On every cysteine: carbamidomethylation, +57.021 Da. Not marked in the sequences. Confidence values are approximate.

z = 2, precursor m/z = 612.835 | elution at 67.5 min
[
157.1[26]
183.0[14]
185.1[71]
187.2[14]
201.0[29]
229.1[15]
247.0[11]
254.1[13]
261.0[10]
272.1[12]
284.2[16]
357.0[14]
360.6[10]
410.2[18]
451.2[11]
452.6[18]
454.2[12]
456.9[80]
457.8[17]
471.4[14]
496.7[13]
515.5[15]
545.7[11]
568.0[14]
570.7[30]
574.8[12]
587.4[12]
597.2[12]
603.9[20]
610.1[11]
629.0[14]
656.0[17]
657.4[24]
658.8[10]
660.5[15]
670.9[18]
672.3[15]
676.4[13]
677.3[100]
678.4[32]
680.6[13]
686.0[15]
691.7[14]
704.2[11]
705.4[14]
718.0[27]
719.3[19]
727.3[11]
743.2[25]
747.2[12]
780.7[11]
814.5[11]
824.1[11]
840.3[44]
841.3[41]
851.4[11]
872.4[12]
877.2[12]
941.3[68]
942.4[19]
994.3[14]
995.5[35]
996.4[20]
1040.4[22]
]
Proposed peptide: LAVTYPEIYR (confidence 99%)
Molecular formula: C58H89N13O16
Calculated monoisotopic mass: 1223.6550 Da
Cleavages seen: 5 of 9
Precursor neutral mass: 1223.655 Da
What each peak is: 677.3 y(5) | 185.1 b(2) | 941.3 y(7) | 840.3 y(6) | 678.4 y(5) 13C | 157.1 a(2) or y(1)-H2O | 1040.4 y(8) | 603.9 parent-H2O 2+ | 942.4 y(7) 13C | 284.2 b(3) | 471.4 y(7) 2+ | 451.2 y(3)

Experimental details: Sample species: Filifactor alocis. Experimental condition: material: cells; medium: fastidious anaerobe agar; time: 3 days; extract: tryptic digest (PreOmics iST). Proteins were digested with trypsin. Acquisition details: instrument Orbitrap Fusion, fragmentation HCD. Expect fragment mass errors of up to 0.5 m/z.